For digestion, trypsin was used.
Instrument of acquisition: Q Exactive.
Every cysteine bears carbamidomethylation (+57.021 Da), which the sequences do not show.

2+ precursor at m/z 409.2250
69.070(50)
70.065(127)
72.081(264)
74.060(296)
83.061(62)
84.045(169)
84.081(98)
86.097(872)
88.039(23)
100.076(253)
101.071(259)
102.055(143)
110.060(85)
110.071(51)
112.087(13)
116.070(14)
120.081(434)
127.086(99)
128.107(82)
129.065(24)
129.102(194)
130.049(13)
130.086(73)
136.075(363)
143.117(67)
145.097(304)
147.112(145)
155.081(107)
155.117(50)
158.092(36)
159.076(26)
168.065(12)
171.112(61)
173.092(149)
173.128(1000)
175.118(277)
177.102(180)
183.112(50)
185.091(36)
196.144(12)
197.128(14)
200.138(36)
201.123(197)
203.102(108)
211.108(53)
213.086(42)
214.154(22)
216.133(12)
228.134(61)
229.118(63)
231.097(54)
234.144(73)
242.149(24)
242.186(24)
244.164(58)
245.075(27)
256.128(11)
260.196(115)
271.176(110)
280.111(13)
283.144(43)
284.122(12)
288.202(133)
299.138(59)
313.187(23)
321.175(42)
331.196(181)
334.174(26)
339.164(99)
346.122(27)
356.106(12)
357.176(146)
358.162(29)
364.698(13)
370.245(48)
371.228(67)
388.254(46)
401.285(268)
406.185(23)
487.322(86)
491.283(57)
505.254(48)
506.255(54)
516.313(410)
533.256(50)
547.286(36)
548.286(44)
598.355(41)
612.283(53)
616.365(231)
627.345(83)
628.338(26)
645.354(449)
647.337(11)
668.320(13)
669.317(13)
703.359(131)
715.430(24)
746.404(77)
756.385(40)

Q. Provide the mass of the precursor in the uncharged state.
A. Multiplying (m/z − 1.00728) by 2 gives a neutral mass of 816.435 Da.

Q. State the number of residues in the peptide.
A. 7 residues long.

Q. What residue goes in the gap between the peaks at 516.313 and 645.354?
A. It works out to 129.041, which fits glutamate (E) (residue mass 129.043).

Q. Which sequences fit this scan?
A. ATEDIIR
Assignment confidence: 0.99

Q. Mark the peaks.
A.
T immonium 74.060
E-H2O immonium 84.045
L/I immonium 86.097
D immonium 88.039
E immonium 102.055
R-NH3 immonium 112.087
a2 145.097
b2-H2O 155.081
y1-NH3 158.092
b2 173.092
y1 175.118
y2-NH3 271.176
b3-H2O 284.122
y2 288.202
int(TED) 346.122
int(EDI) 358.162
y6-H2O++ 364.698
y3 401.285
y4 516.313
y5-H2O 627.345
y5 645.354
y6 746.404

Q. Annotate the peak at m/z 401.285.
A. The m/z 401.285 peak is y3, meaning the last 3 residues (IIR), charge 1+.

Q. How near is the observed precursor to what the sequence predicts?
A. Since the calculated m/z is 409.2243, the error works out to +1.6 ppm.